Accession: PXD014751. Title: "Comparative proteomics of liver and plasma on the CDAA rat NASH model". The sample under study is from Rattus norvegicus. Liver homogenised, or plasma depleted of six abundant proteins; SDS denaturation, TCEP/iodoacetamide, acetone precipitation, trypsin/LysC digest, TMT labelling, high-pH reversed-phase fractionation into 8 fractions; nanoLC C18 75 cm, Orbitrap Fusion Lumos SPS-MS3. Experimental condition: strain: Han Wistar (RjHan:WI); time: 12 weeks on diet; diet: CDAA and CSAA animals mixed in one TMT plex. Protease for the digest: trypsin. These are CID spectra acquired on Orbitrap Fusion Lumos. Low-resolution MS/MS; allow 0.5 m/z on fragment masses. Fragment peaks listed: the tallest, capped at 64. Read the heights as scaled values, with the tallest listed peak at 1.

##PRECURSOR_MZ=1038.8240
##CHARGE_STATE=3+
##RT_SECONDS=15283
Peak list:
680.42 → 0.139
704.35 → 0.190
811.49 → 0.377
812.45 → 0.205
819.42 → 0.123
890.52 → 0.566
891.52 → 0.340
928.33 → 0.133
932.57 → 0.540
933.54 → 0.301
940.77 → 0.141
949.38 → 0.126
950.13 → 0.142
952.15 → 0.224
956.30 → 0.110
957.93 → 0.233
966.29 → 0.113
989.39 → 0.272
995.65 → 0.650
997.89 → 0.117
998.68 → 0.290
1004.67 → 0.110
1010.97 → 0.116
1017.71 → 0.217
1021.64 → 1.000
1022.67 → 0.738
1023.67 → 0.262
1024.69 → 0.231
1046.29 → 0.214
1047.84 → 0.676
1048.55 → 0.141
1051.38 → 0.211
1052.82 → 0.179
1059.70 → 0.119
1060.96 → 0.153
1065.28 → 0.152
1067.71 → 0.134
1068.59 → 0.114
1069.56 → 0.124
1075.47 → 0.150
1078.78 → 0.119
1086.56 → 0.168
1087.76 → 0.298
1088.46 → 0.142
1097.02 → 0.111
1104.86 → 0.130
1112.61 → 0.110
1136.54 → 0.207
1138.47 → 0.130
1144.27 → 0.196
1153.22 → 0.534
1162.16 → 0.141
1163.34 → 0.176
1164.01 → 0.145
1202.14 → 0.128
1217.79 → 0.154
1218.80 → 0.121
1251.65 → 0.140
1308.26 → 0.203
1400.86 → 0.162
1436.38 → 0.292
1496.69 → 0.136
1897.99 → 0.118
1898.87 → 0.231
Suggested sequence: (+229.16)-TMLEDLGM(+15.99)DDEGDDDPVPLPNVNAAIL (0.90)
Modifications: a TMT 6/10/11-plex tag on the N-terminus and oxidation on M8 | Molecular formula: C129[13C]4H213N30[15N]O50S2 | Calculated mass: 3113.4624 Da | Matched intensity: 34% | Neutral mass: 3113.450 Da | Residues whose order the peaks leave open: T1-E4, G7-M8, D10-D15, P18-L19, P20-L27
Explained peaks:
811.49	y8
1021.64	y10 +PL
1217.79	y12 +PV
704.35	b4
819.42	b5 +D
932.57	b6 +L
1136.54	b8 +GM(+15.99)
1251.65	b9 +D
949.38	b15²⁺
997.89	b16²⁺ +P
1047.84	b17²⁺ +V
812.45	y8 iso1
933.54	b6 iso1
1022.67	y10 iso1
1218.80	y12 iso1